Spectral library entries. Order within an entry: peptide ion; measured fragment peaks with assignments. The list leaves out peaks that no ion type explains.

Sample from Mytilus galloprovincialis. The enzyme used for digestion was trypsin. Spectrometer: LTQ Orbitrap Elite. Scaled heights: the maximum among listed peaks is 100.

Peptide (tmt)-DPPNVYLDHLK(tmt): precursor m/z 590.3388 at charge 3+
110.07 79 (imm(H))
136.08 70 (imm(Y))
230.17 67 (tag ion)
345.20 61 (b1)
376.28 100 (y1)
442.25 24 (b2)
489.36 70 (y2)
625.35 14 (a4)
626.42 26 (y3)
653.35 67 (b4)
724.42 19 (y4-NH3)
752.41 32 (b5)
915.47 16 (b6)
Est. probability: 99%

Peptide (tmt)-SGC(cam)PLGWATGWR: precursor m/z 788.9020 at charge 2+
175.12 49 (y1)
230.17 100 (tag ion)
268.17 21 (int. PLG)
289.21 21 (a1)
418.22 17 (y3)
506.26 44 (a3)
519.27 17 (y4)
534.25 60 (b3)
716.39 18 (a5)
744.39 30 (b5)
776.39 16 (y6)
801.41 57 (b6)
1043.55 49 (y9)
1260.59 24 (y11)
Est. probability: 99%